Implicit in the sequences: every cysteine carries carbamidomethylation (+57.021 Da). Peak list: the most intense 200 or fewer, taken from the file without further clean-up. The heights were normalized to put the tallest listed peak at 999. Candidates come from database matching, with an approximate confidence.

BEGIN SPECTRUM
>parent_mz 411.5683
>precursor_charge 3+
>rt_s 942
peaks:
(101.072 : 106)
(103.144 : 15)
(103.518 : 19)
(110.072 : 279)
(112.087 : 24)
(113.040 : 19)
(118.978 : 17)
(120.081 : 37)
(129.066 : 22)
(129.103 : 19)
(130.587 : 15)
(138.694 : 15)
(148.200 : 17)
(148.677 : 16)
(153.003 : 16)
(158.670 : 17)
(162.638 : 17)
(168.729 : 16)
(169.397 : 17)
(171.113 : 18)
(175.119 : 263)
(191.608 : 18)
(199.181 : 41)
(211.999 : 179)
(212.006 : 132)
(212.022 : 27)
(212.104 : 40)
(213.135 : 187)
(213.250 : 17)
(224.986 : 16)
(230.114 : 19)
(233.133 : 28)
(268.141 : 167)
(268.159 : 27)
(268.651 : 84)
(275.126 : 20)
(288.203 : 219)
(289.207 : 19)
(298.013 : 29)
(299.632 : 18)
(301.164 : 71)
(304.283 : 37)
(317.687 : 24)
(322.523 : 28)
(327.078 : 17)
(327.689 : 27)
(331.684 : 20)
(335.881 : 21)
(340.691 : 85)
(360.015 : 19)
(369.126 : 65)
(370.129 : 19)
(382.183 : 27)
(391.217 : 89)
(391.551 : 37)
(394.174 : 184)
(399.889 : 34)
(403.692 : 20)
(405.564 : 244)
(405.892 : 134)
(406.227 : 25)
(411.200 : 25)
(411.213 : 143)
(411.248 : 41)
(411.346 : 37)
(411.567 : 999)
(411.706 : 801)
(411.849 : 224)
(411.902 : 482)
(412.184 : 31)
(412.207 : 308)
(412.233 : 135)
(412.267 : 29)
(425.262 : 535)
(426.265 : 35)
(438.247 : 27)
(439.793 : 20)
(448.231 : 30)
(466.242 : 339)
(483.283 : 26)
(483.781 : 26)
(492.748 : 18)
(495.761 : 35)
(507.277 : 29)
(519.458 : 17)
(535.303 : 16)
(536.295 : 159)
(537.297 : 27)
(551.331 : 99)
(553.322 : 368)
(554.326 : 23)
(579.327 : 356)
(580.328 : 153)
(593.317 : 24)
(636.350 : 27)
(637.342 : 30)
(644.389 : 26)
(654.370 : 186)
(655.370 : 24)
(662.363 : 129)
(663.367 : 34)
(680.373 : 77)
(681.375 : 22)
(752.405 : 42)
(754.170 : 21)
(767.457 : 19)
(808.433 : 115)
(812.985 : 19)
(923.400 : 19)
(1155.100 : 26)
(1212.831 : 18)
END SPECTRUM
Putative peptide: [Gln->pyro-Glu]-QRPTLTQHLR
Est. probability: 99%
Elemental formula: C53H89N19O15 | Calculated mass: 1231.6786 Da | Error: +3.7 ppm | Protein: Myeloid zinc finger 1 (MZF1, P28698) | Taxon: Homo sapiens | Measured neutral mass: 1231.683 Da | Order not fixed by the main ion series: Q1-R2, P3-T4
Peak annotations: [(411.567, "p+++"), (425.262, "y3"), (411.902, "p+++ iso1"), (553.322, "y4"), (579.327, "b5"), (466.242, "b4"), (110.072, "Imm-H"), (175.119, "y1"), (405.564, "p-H2O+++"), (288.203, "y2"), (213.135, "y3++"), (654.370, "y5"), (268.141, "b2"), (536.295, "y4-NH3"), (580.328, "b5 iso1"), (412.233, "p+++ iso2"), (405.892, "p-NH3+++"), (662.363, "b6-H2O"), (808.433, "b7"), (101.072, "Imm-Q"), (551.331, "a5"), (340.691, "b6++"), (268.651, "y4-NH3++"), (680.373, "b6"), (212.104, "int. TQ-H2O"), (426.265, "y3 iso1"), (663.367, "b6-H2O iso1"), (448.231, "b4-H2O"), (637.342, "y5-NH3"), (322.523, "y8+++"), (537.297, "y4-NH3 iso1"), (327.689, "y5++"), (438.247, "a4"), (483.781, "y8++ iso1"), (483.283, "y8++"), (406.227, "p-NH3+++ iso1"), (112.087, "Imm-R-NH3"), (655.370, "y5 iso1"), (554.326, "y4 iso1"), (681.375, "b6 iso1"), (331.684, "b6-H2O++"), (230.114, "int. TQ"), (289.207, "y2 iso1"), (767.457, "y6")]

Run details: Derived from Homo sapiens. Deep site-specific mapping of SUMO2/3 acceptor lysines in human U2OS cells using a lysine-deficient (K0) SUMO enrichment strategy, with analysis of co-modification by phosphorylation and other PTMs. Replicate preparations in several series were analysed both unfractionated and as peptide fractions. Sample conditions: strain: U2OS; material: cells; method: Q Exactive HF; fraction: F6. The protease used was trypsin. For these spectra the fragmentation method was HCD.